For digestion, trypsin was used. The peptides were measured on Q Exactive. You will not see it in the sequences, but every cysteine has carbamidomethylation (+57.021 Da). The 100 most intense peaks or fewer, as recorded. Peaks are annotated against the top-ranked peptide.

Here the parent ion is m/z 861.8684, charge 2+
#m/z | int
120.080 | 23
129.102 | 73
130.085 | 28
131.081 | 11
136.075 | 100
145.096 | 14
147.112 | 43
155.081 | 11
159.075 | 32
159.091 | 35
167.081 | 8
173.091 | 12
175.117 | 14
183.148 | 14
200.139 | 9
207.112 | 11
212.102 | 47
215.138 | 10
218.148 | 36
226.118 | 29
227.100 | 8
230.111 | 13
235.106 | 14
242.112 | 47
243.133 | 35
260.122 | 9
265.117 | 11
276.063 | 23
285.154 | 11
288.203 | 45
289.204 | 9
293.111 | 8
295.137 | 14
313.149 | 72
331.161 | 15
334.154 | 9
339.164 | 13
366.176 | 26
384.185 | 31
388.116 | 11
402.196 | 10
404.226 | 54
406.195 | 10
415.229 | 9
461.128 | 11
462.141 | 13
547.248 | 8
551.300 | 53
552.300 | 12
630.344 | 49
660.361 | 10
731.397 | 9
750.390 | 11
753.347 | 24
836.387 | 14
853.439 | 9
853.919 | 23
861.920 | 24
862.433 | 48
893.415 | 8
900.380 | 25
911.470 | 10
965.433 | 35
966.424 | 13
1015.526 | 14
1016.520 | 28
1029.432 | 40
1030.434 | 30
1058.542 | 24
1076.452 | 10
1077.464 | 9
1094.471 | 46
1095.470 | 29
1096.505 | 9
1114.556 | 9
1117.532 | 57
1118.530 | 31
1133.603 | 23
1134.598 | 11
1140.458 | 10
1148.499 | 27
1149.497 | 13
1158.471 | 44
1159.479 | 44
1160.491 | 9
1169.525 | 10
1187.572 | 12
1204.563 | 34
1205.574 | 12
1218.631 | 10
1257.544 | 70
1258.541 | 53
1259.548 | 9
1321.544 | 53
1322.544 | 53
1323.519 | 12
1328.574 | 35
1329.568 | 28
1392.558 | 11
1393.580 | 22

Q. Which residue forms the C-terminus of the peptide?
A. Lysine (K).

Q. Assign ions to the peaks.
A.
120.08 immonium F
129.10 y1-H2O+
130.09 y1-NH3+
131.08 a2+
136.08 immonium Y
147.11 y1+
159.08 b2+
159.09 immonium W
200.14 y2-H2O+
212.10 b3-H2O+
218.15 y2+
230.11 b3+
242.11 internal SAT-H2O
260.12 internal SAT
313.15 b4-H2O+
331.16 b4+
384.19 b5-H2O+
402.20 b5+
404.23 y3+
547.25 b6-H2O+
551.30 y4+
552.30 y4+ iso1
753.35 y6+
836.39 y7-CH4SO+
900.38 y7+
965.43 y8-CH4SO+
1029.43 y8+
1030.43 y8+ iso1
1094.47 y9-CH4SO+
1095.47 y9-CH4SO+ iso1
1140.46 y9-H2O+
1158.47 y9+
1159.48 y9+ iso1
1160.49 y9+ iso2
1321.54 y10+
1322.54 y10+ iso1
1328.57 y11-CH4SO+
1329.57 y11-CH4SO+ iso1
1392.56 y11+

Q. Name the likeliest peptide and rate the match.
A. ASATAYEEM(ox)SDFWAK, confident

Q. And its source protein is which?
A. SDHC (MEDL_22697, A0A8S3RNN9), residues 2 to 16.

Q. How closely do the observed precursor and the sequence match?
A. The theoretical value, m/z 861.8694, yields a relative error of -1.2 ppm.

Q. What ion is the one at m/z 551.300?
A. The annotation at m/z 551.300 is y4+, which stands for the last 4 residues (FWAK), charge 1+.